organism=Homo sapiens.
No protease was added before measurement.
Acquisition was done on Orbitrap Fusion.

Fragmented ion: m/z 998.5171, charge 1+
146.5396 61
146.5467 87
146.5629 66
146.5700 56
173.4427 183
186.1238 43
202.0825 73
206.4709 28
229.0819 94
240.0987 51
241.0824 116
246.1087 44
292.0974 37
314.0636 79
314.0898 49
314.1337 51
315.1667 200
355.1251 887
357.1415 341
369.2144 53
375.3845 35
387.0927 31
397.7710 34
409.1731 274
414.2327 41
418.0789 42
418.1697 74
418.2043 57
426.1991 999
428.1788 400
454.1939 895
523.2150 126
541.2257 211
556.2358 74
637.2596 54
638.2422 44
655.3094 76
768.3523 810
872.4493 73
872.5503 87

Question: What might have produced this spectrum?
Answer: [-17.0265]-QENVSNLVI
How sure: 0.99

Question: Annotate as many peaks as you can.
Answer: {"202.08": "int(SN)", "241.08": "b2+", "315.17": "int(SNL)", "355.13": "b3+", "414.23": "int(VSNL)", "426.20": "a4+", "454.19": "b4+", "523.22": "b5-H2O+", "541.23": "b5+", "637.26": "b6-H2O+", "638.24": "b6-NH3+", "768.35": "b7+"}